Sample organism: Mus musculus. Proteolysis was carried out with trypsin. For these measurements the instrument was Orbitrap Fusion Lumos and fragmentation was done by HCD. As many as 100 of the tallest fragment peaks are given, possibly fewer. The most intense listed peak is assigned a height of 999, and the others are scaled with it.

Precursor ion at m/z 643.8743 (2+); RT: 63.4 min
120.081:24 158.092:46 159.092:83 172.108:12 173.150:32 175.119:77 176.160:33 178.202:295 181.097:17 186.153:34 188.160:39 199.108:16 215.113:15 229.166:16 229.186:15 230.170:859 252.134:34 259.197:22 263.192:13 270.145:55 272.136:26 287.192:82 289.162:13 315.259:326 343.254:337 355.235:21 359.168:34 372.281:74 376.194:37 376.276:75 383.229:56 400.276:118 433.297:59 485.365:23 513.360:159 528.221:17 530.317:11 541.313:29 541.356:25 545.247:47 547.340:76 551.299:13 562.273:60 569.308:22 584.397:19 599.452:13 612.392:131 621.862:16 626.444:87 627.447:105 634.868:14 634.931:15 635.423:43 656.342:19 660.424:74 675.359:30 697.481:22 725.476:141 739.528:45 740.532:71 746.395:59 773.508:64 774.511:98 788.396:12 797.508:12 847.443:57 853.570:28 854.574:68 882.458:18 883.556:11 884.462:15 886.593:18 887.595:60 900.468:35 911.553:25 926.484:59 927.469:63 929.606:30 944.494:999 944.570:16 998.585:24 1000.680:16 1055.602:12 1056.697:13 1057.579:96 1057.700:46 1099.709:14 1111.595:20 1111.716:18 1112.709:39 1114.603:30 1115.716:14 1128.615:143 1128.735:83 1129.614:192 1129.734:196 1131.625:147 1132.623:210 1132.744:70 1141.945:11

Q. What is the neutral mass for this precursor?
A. From (m/z − 1.00728) × 2 we get 1285.734 Da.

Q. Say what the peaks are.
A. 175.119 y1 +R; 289.162 y3 +GG; 376.194 y4 +S; 562.273 y5 +W; 675.359 y6 +L; 746.395 y7 +A; 847.443 y8 +T; 944.494 y9 +P; 343.254 b1 +[TMT6plex]-L; 541.356 b3 +PT; 612.392 b4 +A; 725.476 b5 +L; 911.553 b6 +W; 998.585 b7 +S; 1055.602 b8 +G; 158.092 y1-NH3; 215.113 y2-NH3; 272.136 y3-NH3; 359.168 y4-NH3; 545.247 y5-NH3; 926.484 y9-H2O; 927.469 y9-NH3; 315.259 a1; 513.360 a3; 584.397 a4; 697.481 a5; 883.556 a6; 634.868 parent-H2O++; 252.134 PTA-H2O internal; 270.145 PTA internal; 383.229 PTAL internal; 569.308 PTALW internal; 656.342 PTALWS internal; 159.092 imm(W); 230.170 cleaved tag

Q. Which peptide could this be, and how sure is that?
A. {"[TMT6plex]-LPTALWSGGR": "confident, 99%"}

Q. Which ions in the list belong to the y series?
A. y1, y3, y4, y5, y6, y7, y8 and y9.

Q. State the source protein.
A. Lysosomal acid lipase/cholesteryl ester hydrolase (Lipa, Q9Z0M5), residues 333 to 342.